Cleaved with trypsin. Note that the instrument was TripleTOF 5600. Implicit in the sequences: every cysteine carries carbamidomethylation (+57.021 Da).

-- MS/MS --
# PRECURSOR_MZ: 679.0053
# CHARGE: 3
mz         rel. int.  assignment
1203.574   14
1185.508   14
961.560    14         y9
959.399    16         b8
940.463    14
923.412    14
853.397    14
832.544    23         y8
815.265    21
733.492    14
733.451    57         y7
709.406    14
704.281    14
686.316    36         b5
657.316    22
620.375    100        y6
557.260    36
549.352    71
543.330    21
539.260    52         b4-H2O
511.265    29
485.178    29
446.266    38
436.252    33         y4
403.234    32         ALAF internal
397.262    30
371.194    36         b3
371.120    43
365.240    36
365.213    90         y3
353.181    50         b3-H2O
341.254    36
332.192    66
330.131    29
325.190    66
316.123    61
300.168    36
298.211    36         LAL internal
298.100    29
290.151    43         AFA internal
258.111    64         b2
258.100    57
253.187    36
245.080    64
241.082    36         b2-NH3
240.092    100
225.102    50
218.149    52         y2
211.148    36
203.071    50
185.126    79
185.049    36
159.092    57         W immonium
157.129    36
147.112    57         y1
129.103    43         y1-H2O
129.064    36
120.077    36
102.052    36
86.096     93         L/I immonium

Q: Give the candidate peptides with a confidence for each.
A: EQIWEEGSDEVLALAFAK
Probability correct: 99%

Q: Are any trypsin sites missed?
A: None present.

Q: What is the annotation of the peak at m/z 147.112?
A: m/z 147.112 represents y1, namely the last residue (K), charge 1+.

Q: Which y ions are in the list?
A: y1, y2, y3, y4, y6, y7, y8 and y9.